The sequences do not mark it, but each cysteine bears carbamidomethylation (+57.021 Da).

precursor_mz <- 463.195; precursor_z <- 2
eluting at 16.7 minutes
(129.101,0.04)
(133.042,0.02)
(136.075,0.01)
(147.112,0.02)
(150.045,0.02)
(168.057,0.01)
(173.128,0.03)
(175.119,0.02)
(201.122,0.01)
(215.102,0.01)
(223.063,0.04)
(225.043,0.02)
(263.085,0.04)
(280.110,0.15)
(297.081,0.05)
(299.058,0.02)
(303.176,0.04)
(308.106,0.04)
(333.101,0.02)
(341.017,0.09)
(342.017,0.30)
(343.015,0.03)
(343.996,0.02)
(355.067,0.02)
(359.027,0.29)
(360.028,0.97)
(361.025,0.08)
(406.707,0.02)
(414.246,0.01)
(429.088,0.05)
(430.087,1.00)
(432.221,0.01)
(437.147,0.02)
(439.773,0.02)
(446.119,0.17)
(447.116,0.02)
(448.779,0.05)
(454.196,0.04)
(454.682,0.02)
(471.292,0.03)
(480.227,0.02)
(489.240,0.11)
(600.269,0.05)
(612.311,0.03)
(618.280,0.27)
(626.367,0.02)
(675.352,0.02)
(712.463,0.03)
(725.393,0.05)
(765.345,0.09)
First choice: CFEGEQR (99%)
Elemental formula: C37H56N12O14S; Calculated mass: 924.3760 Da; Cleavages seen: 6 of 6; Neutral mass: 924.375 Da
Marked peaks:
133.042  a1
175.119  y1
280.110  a2
303.176  y2
308.106  b2
432.221  y3
437.147  b3
454.196  prec-H2O++
454.682  prec-NH3++
489.240  y4
600.269  y5-H2O
618.280  y5
765.345  y6

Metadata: Sample species: Drosophila melanogaster. Experimental condition: strain: S2 cells; material: nuclear extract; extract: immunoprecipitation eluate. The digesting enzyme was trypsin. What were the spectra measured on? Orbitrap Fusion Lumos.